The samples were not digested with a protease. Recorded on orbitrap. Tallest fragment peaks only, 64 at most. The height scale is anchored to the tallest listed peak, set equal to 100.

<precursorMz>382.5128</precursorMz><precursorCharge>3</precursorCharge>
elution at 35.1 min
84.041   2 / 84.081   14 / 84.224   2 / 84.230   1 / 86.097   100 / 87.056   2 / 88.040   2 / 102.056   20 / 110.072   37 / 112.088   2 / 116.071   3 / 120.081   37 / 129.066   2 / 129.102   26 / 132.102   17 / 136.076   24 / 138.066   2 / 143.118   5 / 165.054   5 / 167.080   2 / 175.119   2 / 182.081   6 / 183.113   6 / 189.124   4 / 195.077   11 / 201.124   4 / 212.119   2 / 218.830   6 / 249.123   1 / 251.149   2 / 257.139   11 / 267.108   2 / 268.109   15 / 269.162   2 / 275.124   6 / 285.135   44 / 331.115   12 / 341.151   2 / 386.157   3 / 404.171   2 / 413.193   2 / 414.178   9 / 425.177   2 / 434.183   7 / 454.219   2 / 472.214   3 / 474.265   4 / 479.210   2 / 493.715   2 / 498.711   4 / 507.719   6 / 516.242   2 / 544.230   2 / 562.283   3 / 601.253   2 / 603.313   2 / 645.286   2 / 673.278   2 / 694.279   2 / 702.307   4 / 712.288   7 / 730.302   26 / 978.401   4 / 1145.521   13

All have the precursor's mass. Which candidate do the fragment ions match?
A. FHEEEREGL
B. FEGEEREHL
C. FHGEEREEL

(A)

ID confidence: confident, 99%
Fragment assignments: 86.097 (imm. L/I); 285.135 (b_2); 120.081 (imm. F); 110.072 (imm. H); 102.056 (imm. E); 132.102 (y_1); 1145.521 (precursor); 257.139 (a_2); 414.178 (b_3); 507.719 (b_8++); 189.124 (y_2); 498.711 (b_8-H2O++); 474.265 (y_4); 472.214 (internal EREG); 267.108 (internal HE); 479.210 (b_7++); 112.088 (imm. R-NH3); 603.313 (y_5)